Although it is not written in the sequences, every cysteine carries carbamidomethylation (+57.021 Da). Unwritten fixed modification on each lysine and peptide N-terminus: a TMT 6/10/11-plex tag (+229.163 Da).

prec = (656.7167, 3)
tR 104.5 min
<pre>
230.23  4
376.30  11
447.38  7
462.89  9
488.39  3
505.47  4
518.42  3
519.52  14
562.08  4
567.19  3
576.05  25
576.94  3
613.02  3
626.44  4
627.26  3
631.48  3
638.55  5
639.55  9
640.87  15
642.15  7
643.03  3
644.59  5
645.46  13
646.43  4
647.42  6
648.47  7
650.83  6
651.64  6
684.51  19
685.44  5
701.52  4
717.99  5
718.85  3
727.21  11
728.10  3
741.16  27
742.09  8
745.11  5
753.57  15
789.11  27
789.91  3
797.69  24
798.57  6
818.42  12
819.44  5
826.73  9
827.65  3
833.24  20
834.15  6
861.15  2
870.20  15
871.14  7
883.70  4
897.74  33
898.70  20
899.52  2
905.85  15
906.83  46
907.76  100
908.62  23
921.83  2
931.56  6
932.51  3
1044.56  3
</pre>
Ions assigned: 488.39 y4; 818.42 y7; 931.56 y8; 1044.56 y9; 701.52 y10 2+; 745.11 y11 2+; 826.73 y12 2+; 462.89 b4 2+; 519.52 b5 2+; 576.05 b6 2+; 684.51 b8 2+; 741.16 b9 2+; 797.69 b10 2+; 833.24 b11 2+; 897.74 b12 2+; 819.44 y7 13C; 932.51 y8 13C
Peptide matches:
1) SYSKLLCGLLAER (confident)
Elemental formula: C82[13C]8H152N20[15N]2O24S
Calculated monoisotopic mass: 1967.1280 Da
Precursor mass error: +0.2 ppm
Matched intensity: 32%
Backbone bonds with an ion: 11 of 12
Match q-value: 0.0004
Source protein: Macrophage migration inhibitory factor (MIF, P14174)
Observed mass: 1967.128 Da
Order not shown by the fragments: C7-G8

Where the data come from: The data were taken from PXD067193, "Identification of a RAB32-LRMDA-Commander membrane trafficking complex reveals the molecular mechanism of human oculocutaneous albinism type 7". Organism of origin: Homo sapiens. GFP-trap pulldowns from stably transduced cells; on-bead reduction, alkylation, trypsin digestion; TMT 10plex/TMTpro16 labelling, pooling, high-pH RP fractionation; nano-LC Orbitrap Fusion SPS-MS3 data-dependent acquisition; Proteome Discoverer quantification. Experimental condition: material: GFP-trap pulldown from cultured cells; treatment: GFP-trap pull-down; method: TMT 10plex, high-pH fractionated, SPS-MS3, Proteome Discoverer result file. Enzyme used for proteolysis: trypsin. Fragmentation method: CID. MS2 resolution: low (0.5 m/z tolerance).